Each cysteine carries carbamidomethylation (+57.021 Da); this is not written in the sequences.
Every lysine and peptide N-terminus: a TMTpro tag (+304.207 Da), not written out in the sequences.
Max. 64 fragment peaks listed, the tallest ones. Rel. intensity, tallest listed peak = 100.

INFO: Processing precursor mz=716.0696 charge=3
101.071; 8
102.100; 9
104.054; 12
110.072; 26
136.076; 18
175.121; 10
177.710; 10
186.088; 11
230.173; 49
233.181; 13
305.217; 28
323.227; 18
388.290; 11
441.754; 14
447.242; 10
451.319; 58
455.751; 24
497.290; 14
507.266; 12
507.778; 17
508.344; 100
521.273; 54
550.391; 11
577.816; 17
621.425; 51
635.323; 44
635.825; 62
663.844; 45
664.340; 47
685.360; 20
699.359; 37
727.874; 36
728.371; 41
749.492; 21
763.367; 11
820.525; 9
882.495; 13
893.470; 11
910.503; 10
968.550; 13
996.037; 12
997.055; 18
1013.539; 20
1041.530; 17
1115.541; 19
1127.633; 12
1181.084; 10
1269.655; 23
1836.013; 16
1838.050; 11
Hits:
1. RSSSSTMLDGAGALGK, probability 99%
Elemental formula: C77[13C]14H158N22[15N]4O30S
Precursor error: +7.5 ppm
Bond coverage: 10 of 15
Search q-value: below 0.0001
Protein's organism: Mus musculus
Stretches of unproven order: R1-T6
Fragment assignments:
104.054 → imm M
186.088 → int GAG
305.217 → cleaved tag
447.242 → b6-NH3++
451.319 → y1
455.751 → b6++
508.344 → y2
521.273 → b7++
577.816 → b8++
621.425 → y3
635.323 → b9++
635.825 → b9++ isotope
663.844 → b10++
664.340 → b10++ isotope
699.359 → b11++
727.874 → b12++
728.371 → b12++ isotope
749.492 → y5
820.525 → y6
893.470 → b6-NH3
910.503 → b6
1013.539 → a7
1041.530 → b7
1269.655 → b9

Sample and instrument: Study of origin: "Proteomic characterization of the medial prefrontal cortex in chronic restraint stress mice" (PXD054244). The sample was prepared from Mus musculus. Experimental condition: material: medial prefrontal cortex. The protein sample was treated with trypsin for digestion. MS/MS acquired on Orbitrap Fusion Lumos.